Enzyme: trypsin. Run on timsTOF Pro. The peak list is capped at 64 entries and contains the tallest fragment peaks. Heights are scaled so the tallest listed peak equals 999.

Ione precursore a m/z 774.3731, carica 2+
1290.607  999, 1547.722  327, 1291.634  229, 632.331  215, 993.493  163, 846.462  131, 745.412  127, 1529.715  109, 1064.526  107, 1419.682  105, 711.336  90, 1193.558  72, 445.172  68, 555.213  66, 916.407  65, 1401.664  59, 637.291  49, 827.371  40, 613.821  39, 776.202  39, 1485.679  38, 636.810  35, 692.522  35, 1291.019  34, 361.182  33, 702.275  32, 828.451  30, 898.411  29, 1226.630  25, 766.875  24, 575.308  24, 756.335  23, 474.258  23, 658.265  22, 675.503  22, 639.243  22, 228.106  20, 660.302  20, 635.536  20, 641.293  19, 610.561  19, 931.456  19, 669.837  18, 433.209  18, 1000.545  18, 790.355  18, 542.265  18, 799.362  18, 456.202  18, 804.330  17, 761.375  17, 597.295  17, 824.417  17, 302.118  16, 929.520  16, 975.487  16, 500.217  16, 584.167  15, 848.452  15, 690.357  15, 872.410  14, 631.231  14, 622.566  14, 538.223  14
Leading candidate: GAEPEAM[Oxidation]TLGTIGER [99%]
Modifications: oxidation on M7 | Precursor neutral mass: 1546.732 Da | Residues the ladder does not order: G1-A2, G13-R15
Fragment matches: y3 at 361.182, y4 at 474.258, y5 at 575.308, y6 at 632.331, y7 at 745.412, y8 at 846.462, y9 at 993.493, y10 at 1064.526, y11 at 1193.558, y11 2+ at 597.295, y12 at 1290.607, y13 at 1419.682, b7 at 702.275, b9 at 916.407, y8-H2O at 828.451, y9-H2O at 975.487, y12-CH4SO at 1226.630, y12-H2O 2+ at 636.810, y12-NH3 2+ at 637.291, y13-H2O at 1401.664, b9-H2O at 898.411, parent at 1547.722, int(AM[Oxidation]TL) at 433.209, int(PEAM[Oxidation]) at 445.172